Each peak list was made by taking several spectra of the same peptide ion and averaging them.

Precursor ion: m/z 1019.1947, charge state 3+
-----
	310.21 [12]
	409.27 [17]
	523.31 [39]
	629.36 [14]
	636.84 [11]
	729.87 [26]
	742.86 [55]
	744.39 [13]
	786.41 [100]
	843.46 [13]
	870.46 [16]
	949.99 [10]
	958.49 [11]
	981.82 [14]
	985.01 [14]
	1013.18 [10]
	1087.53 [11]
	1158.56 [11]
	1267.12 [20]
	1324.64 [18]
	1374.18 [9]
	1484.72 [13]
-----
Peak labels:
| m/z | ion |
|---|---|
| 629.36 | y7 |
| 744.39 | y8 |
| 843.46 | y9 |
| 958.49 | y10 |
| 1087.53 | y11 |
| 1158.56 | y12 |
| 1484.72 | y16 |
| 742.86 | y16(2+) |
| 1267.12 | y26(2+) |
| 310.21 | b3 |
| 409.27 | b4 |
| 523.31 | b5 |
| 636.84 | b12(2+) |
| 729.87 | b14(2+) |
| 786.41 | b15(2+) |
| 870.46 | b17(2+) |
| 985.01 | b20(2+) |
| 1013.18 | prec-H2O(3+) |
Potential peptides: {"LPVVNPTTEAHIGEIPAGTAEDVDAAVAAAR": "90%"}
Formula: C132H215N37O46; Intensity explained: 89%

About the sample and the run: The sample under study is from Zea mays. Which fragmentation method? CID.